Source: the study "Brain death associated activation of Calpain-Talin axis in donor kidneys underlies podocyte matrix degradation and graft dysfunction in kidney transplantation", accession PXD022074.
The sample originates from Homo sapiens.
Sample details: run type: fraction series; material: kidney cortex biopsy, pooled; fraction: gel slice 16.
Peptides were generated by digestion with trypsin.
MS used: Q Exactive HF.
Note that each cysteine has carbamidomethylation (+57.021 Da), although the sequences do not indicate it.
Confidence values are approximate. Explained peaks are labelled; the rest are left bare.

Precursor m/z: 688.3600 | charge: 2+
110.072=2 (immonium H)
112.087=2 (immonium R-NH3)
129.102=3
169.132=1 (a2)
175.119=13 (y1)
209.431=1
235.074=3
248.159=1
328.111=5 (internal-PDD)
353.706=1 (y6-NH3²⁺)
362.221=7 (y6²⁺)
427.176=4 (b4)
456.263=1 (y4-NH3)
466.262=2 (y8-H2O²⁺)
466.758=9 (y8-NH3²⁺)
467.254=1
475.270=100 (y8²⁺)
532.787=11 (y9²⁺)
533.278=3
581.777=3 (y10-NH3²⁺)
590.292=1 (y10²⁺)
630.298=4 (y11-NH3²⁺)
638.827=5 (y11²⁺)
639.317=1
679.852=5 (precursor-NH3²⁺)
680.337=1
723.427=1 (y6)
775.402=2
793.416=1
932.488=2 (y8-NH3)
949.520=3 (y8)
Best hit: VPDDPEHLAARR (confident)
PTMs: none
Calculated monoisotopic mass: 1374.7004 Da
Intensity explained: 91%
Backbone bonds with an ion: 6 of 11
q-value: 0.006
Neutral mass: 1374.705 Da